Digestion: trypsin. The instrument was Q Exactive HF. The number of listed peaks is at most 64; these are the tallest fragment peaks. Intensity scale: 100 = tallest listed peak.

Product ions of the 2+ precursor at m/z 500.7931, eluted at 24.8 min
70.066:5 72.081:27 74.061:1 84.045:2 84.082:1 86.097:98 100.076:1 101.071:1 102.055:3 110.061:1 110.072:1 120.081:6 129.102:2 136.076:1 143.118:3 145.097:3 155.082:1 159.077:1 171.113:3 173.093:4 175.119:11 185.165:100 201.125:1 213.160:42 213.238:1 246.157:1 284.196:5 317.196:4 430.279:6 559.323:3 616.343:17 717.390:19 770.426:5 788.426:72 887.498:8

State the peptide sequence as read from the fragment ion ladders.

Precursor m/z 500.7931 at 2+ works out to 999.572 Da neutral mass.

y ladder (C-terminus first), start = water + proton (19.018):
y1 175.119: +156.101 = R
y2 246.157: +71.038 = A
y3 317.196: +71.039 = A
y4 430.279: +113.083 = L/I
y5 559.323: +129.044 = E
y6 616.343: +57.020 = G
y7 717.390: +101.047 = T
y8 788.426: +71.036 = A
y9 887.498: +99.072 = V
Mass difference, last y ion to MH+: 113.08 = L/I

b-ion series, N-terminus onward, starting at 1.007 (a proton):
b2 213.160: +212.153 = possibly L/I + V (order not shown)
b3 284.196: +71.036 = A

IVATGELAAR, calculated mass 999.571 Da, is the peptide that was matched. The ladders do not distinguish L from I.

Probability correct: 99%
Fragment annotation: 72.081 (imm V), 74.061 (imm T), 84.045 (imm E-H2O), 86.097 (imm L/I), 102.055 (imm E), 143.118 (VA-CO internal), 145.097 (AT-CO internal), 155.082 (AT-H2O internal), 159.077 (TG internal), 171.113 (VA internal), 173.093 (AT internal), 175.119 (y1), 185.165 (a2), 213.160 (b2), 246.157 (y2), 284.196 (b3), 317.196 (y3), 430.279 (y4), 559.323 (y5), 616.343 (y6), 717.390 (y7), 770.426 (y8-H2O), 788.426 (y8), 887.498 (y9)